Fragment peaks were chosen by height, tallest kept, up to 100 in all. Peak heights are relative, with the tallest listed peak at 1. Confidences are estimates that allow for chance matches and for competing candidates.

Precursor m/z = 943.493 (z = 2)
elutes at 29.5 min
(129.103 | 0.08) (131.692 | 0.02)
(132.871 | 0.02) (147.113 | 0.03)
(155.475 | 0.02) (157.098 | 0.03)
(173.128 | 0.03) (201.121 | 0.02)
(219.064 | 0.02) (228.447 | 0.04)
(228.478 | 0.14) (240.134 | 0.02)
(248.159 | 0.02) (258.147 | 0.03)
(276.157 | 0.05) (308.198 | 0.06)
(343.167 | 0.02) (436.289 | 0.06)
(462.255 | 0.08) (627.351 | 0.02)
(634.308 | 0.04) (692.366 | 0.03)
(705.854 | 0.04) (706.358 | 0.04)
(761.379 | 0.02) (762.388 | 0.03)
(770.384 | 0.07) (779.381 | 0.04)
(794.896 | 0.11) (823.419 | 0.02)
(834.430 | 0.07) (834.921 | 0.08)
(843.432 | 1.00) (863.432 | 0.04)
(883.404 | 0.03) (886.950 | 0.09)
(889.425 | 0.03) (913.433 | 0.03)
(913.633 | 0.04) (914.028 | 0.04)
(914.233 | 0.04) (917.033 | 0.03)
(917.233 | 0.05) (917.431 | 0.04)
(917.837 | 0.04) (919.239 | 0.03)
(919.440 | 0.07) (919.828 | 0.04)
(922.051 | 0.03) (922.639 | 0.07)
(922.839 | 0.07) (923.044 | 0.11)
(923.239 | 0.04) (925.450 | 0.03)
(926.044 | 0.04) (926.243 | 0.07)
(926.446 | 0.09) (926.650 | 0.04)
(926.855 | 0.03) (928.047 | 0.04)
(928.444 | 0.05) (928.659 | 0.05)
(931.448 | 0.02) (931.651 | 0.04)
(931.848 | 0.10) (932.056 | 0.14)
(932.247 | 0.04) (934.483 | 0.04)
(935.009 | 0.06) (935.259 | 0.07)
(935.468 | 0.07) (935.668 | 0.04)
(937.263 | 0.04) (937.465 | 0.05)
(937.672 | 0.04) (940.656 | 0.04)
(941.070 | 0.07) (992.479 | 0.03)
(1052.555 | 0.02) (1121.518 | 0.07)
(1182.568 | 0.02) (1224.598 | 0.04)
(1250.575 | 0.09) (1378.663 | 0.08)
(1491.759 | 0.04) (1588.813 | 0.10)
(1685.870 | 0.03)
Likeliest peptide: ISPPIKEEETKGDSVEK
Estimated probability: 0.99
Other candidates: none
PTMs: none
Elemental formula: C81H136N20O31
Monoisotopic mass: 1884.9680 Da
Intensity explained: 46%
Bond coverage: 14 of 16
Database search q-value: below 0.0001
Measured neutral mass: 1884.971 Da
Fragment annotation:
y(1)-H2O	129.103
y(1)	147.113
a(2)	173.128
b(2)	201.121
y(2)-H2O	258.147
y(2)	276.157
int PPI	308.198
int PPIK	436.289
y(4)	462.255
y(6)	634.308
y(7)	762.388
y(14)(2+)	794.896
y(15)-H2O(2+)	834.430
y(15)-NH3(2+)	834.921
y(15)(2+)	843.432
y(8)	863.432
y(16)(2+)	886.950
parent-H2O(2+)	934.483
y(9)	992.479
y(10)	1121.518
y(11)	1250.575
y(12)	1378.663
y(13)	1491.759
y(14)	1588.813
y(15)	1685.870

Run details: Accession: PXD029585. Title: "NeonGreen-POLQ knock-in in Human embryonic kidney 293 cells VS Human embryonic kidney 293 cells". The sample analysed here came from Homo sapiens. Sample conditions: strain: HEK-293T; material: nuclear extract; extract: mNeonGreen-Trap immunoprecipitation. The protease here was trypsin. The spectra come from Orbitrap Exploris 480, and fragmentation was by HCD.